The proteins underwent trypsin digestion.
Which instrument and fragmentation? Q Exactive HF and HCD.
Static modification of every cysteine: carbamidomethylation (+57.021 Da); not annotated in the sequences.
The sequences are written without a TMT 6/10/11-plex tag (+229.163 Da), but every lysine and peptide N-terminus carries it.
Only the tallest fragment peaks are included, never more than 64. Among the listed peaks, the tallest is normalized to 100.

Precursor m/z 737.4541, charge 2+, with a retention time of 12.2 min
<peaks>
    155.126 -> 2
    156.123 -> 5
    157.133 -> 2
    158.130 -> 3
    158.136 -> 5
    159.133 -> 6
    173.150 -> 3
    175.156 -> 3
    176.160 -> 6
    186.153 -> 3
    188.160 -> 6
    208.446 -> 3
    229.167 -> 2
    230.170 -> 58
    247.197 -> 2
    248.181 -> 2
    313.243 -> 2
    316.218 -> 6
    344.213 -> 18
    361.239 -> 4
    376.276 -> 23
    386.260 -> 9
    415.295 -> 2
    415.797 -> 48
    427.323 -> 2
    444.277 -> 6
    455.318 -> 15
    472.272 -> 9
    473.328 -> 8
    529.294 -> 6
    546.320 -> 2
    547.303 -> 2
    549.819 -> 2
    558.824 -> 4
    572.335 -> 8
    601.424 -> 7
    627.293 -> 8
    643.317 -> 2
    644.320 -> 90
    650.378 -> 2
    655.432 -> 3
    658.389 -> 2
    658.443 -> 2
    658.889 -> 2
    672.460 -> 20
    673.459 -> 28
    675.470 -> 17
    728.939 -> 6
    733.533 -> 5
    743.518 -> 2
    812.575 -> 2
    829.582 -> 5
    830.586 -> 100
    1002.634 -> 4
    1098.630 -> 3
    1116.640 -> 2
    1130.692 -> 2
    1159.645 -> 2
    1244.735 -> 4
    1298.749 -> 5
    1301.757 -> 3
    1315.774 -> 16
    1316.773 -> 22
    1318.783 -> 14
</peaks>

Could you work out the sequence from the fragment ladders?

The neutral mass is 1472.894 Da for the 2+ precursor at m/z 737.4541.

y ions read from the C-terminal end; the starting point is water plus a proton (19.018):
y1 376.276: +357.258 = K(+229.16)
y2 733.533: +357.257 = K(+229.16)
y3 830.586: +97.053 = P
y5 1002.634: +172.048 = perhaps D + G (order unknown)
y6 1130.692: +128.058 = Q
Mass difference, last y ion to MH+: 343.21 = N with the terminal +229.16

Starting from a proton (1.007), the b series reads from the N-terminus:
b1 344.213: +343.206 = N with the terminal +229.16
b2 472.272: +128.059 = Q
b3 529.294: +57.022 = G
b4 644.320: +115.026 = D
b6 1098.630: +454.310 = perhaps K(+229.16) + P (order unknown)
Gap between the last b ion and the whole peptide (MH+, less water): 357.26 = K(+229.16)

Peptide: NQGDPKK | calculated mass: 1472.892 Da.

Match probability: 0.99
Fragment assignments:
376.276,y1
733.533,y2
830.586,y3
1002.634,y5
1130.692,y6
344.213,b1
472.272,b2
529.294,b3
644.320,b4
1098.630,b6
549.819,b6(2+)
812.575,y3-H2O
627.293,b4-NH3
316.218,a1
444.277,a2
728.939,precursor-NH3(2+)
427.323,PK-CO internal
455.318,PK internal
230.170,intact tag